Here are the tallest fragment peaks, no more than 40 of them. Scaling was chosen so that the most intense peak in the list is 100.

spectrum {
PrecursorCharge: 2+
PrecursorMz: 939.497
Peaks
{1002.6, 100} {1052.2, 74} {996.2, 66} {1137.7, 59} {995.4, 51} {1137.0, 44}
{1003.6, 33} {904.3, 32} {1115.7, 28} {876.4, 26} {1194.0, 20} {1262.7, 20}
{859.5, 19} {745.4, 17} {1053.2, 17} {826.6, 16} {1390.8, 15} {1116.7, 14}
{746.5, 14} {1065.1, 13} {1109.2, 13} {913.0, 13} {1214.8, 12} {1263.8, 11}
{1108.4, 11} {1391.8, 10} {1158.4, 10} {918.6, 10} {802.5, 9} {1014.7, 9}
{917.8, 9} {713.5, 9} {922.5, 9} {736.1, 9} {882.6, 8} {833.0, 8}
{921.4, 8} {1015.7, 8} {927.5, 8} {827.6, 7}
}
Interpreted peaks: 745.4 (b(6)-H2O) | 859.5 (b(7)-NH3) | 876.4 (b(7)) | 1002.6 (y(9)) | 1003.6 (y(9) isotope) | 1115.7 (y(10)) | 1116.7 (y(10) isotope) | 1262.7 (y(11)) | 1263.8 (y(11) isotope) | 1390.8 (y(12)) | 1391.8 (y(12) isotope)
ID: ENMIQFLPQSMSLLVK (confidence 90%)
PTMs: none | Molecular formula: C84H140N20O24S2 | Monoisotopic mass: 1876.9791 Da | Matched intensity: 34% | Protein: Protein lap4 (CGI_10025025, K1QIL3) | Protein positions: 161-176 | Precursor neutral mass: 1876.979 Da | Order not shown by the fragments: E1-I4, P8-K16

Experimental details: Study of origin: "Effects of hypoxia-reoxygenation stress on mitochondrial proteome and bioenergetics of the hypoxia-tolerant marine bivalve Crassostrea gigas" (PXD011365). The sample comes from Magallana gigas. Conditions of this sample: material: gill mitochondria; extract: phosphoprotein-enriched mitochondrial proteins. Protease: trypsin. Fragments were measured at unit resolution, so match them within 0.5 m/z.